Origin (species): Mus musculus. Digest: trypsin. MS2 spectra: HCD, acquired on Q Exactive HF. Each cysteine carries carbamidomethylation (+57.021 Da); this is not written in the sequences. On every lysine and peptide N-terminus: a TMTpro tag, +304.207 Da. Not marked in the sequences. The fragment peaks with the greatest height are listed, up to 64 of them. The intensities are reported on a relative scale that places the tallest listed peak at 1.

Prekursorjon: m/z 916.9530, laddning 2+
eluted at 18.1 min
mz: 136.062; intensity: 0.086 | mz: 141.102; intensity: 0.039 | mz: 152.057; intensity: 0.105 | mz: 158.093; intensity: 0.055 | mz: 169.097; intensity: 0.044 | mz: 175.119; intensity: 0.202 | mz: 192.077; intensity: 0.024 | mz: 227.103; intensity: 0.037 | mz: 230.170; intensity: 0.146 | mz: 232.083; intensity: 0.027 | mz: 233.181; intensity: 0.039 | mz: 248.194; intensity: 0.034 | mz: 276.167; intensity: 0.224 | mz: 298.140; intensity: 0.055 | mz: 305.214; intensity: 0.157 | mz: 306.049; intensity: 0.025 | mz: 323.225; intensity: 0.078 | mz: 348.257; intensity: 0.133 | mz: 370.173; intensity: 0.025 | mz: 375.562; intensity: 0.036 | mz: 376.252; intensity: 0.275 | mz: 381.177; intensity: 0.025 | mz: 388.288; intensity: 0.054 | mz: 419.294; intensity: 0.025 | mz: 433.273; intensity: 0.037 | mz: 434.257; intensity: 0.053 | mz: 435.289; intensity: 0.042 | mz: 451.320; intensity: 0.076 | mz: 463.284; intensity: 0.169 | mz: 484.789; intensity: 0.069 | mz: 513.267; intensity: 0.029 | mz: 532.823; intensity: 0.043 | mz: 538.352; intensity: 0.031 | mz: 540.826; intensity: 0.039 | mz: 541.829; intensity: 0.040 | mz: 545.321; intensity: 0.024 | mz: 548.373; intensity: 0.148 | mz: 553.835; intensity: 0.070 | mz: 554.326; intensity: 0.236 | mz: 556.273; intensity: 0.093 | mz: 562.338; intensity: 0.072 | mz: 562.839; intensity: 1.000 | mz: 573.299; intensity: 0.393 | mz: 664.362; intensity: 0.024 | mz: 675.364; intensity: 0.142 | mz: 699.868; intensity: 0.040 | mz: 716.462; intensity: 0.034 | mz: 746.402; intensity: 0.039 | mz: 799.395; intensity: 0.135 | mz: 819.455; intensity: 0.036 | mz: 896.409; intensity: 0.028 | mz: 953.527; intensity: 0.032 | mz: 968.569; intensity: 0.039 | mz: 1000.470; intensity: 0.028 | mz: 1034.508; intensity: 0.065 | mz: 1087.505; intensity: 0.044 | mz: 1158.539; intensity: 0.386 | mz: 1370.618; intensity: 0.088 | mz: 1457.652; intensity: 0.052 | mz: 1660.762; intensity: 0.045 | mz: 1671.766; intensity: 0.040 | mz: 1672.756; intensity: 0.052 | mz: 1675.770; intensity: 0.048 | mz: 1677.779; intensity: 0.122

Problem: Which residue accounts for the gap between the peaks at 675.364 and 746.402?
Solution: The interval measures 71.038 and matches alanine (A), residue mass 71.037.

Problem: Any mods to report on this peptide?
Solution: The answer is no.

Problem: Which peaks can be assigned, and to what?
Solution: internal PA-CO 141.102; y(1)-NH3 158.093; internal PA 169.097; y(1) 175.119; internal PE 227.103; y(2) 276.167; internal EPA 298.140; whole tag 305.214; a(1) 348.257; b(1) 376.252; a(2) 435.289; b(2) 463.284; y(5)-NH3 556.273; y(5) 573.299; b(4) 675.364; b(5) 746.402; y(7) 799.395; y(8)-NH3 896.409; y(9) 1000.470; b(8) 1034.508; y(10) 1087.505; y(11) 1158.539; y(13) 1370.618; y(14) 1457.652

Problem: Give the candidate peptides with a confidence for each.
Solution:
- ASPDASSNPEPAETR 0.99